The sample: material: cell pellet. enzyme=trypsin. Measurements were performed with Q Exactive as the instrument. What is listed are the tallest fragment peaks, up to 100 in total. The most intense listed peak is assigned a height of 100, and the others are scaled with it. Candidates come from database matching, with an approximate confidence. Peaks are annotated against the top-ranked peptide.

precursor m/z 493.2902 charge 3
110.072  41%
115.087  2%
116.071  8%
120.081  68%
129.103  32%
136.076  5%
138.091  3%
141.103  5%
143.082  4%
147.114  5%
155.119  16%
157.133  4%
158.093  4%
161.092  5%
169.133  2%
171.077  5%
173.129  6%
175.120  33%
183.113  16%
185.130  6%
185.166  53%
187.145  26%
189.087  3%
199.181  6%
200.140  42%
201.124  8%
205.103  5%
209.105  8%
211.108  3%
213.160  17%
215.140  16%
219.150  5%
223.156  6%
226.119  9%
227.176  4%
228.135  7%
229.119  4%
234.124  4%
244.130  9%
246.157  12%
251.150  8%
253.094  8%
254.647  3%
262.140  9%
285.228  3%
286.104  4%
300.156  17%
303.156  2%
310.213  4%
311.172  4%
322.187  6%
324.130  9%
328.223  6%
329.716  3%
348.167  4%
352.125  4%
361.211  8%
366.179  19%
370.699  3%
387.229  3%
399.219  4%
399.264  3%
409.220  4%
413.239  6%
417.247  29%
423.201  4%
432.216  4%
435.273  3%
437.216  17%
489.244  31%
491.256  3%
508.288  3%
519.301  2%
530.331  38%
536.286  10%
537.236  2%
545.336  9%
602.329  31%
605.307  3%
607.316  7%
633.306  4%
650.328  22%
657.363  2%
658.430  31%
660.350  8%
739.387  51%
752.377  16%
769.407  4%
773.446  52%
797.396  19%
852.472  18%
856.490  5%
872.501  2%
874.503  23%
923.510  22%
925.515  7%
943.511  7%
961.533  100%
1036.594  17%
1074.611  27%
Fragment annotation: 110.072 = H immonium, 158.093 = y1-NH3, 175.120 = y1, 200.140 = a2, 211.108 = b2-NH3, 228.135 = b2, 246.157 = y2, 310.213 = int. LTI-H2O, 311.172 = b3-H2O, 322.187 = int. ALH, 328.223 = int. LTI, 399.264 = int. TIIA, 435.273 = int. IALH, 489.244 = y5, 602.329 = y6, 739.387 = y7, 852.472 = y8, 923.510 = y9, 1036.594 = y10
Proposed peptides:
1. NLTIIALHIGGEAR - 99%
Formula: C65H112N20O19; Calculated monoisotopic mass: 1476.8413 Da; Error: +5.1 ppm; Explained intensity: 26%; Backbone bonds with an ion: 9 of 13; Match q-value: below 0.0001; From protein: DUF6305 domain-containing protein (FUT82_07265, A0A0B7GP74); Order taken from the database: N1-L2, T3-I4, G10-E12
Probable co-eluting peptide: IDHAVNFVISTDKILER (4+), giving 229.119 = b2, 366.179 = b3, 417.247 = y3, 437.216 = b4, 530.331 = y4, 536.286 = b5, 650.328 = b6, 658.430 = y5, 797.396 = b7, 874.503 = y7, 961.533 = y8